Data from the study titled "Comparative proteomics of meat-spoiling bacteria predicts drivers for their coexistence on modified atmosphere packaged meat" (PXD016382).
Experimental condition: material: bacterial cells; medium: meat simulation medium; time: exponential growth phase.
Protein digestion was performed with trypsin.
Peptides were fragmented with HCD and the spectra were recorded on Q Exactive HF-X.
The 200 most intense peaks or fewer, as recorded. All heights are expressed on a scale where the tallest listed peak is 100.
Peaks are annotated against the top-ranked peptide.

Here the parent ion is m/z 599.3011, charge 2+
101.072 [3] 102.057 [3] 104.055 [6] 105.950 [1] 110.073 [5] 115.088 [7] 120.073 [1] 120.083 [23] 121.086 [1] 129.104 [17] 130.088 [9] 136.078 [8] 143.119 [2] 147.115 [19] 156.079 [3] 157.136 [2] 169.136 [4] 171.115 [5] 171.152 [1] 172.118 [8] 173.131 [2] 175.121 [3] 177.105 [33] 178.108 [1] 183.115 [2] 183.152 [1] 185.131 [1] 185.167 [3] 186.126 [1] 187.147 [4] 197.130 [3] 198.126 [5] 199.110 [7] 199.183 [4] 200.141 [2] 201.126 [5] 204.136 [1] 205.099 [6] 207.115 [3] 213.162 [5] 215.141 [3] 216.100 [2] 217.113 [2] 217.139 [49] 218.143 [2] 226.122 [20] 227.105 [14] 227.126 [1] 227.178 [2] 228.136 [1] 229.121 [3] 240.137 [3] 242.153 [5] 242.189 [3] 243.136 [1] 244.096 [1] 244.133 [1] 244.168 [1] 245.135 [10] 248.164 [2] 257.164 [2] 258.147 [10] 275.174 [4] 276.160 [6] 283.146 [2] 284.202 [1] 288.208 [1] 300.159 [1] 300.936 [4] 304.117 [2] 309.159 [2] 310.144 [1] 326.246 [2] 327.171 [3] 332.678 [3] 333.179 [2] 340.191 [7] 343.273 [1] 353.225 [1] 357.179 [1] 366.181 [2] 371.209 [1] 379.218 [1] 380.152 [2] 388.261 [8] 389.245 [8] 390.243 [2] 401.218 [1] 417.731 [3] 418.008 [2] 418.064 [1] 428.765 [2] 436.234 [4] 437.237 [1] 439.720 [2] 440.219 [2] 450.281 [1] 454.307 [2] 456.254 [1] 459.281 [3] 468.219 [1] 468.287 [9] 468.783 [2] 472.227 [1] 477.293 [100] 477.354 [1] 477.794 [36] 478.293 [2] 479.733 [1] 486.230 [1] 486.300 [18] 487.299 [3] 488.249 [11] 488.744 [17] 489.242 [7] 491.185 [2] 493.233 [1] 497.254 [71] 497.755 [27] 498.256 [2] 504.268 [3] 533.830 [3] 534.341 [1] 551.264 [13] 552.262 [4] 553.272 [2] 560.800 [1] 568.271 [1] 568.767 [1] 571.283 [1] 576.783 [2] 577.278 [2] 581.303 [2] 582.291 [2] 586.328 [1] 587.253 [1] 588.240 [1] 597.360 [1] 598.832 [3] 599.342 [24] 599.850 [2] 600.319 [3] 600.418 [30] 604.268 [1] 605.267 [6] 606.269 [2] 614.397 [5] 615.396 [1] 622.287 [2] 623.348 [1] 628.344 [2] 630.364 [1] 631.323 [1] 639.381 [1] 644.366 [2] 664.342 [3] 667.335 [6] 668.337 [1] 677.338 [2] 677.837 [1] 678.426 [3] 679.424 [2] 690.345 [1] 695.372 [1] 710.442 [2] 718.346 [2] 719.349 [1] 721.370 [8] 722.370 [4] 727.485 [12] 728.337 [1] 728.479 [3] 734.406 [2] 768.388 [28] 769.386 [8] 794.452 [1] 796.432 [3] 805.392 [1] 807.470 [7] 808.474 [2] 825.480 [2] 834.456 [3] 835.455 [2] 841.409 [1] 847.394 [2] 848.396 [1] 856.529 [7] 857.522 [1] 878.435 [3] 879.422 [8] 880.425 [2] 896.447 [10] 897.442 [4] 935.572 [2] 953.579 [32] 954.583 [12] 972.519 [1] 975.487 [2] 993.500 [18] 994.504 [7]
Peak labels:
- 147.115: y1+
- 276.160: y2+
- 389.245: y3+
- 504.268: y4+
- 667.335: y5+
- 768.388: y6+
- 896.447: y7+
- 993.500: y8+
- 497.254: y8++
- 205.099: b2+
- 129.104: y1-H2O+
- 130.088: y1-NH3+
- 258.147: y2-H2O+
- 878.435: y7-H2O+
- 879.422: y7-NH3+
- 439.720: y7-H2O++
- 440.219: y7-NH3++
- 975.487: y8-H2O+
- 488.249: y8-H2O++
- 488.744: y8-NH3++
- 177.105: a2+
- 309.159: int(PQT-H2O)
- 327.171: int(PQT)
- 380.152: int(TYD)
- 493.233: int(TYDL)
- 605.267: int(PQTYD)
- 718.346: int(PQTYDL)
- 101.072: imm(Q)
- 102.057: imm(E)
- 120.083: imm(F)
- 136.078: imm(Y)
- 121.086: imm(F) isotope
- 178.108: a2+ isotope
- 489.242: y8-NH3++ isotope
- 497.755: y8++ isotope
- 498.256: y8++ 2nd isotope
- 606.269: int(PQTYD) isotope
- 668.337: y5+ isotope
- 719.349: int(PQTYDL) isotope
- 769.386: y6+ isotope
- 880.425: y7-NH3+ isotope
- 994.504: y8+ isotope
Top candidate: GFPQTYDLEK
Reliability: 99%
Could also be: none close
Calculated monoisotopic mass: 1196.5714 Da; Intensity explained: 36%; Backbone bonds with an ion: 8 of 9; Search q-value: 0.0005; Source protein: Pantothenate kinase (C122C_0277, A0A9Q3SWQ3); Protein positions: 69-78; Taxon: Leuconostoc gasicomitatum
Probably mixed in: MLPELKPIEK, charge 2, m/z 599.36; its peaks: b2+ 245.135, y4+ 486.300, y5+ 614.397, y6+ 727.485, y7+ 856.529, y8+ 953.579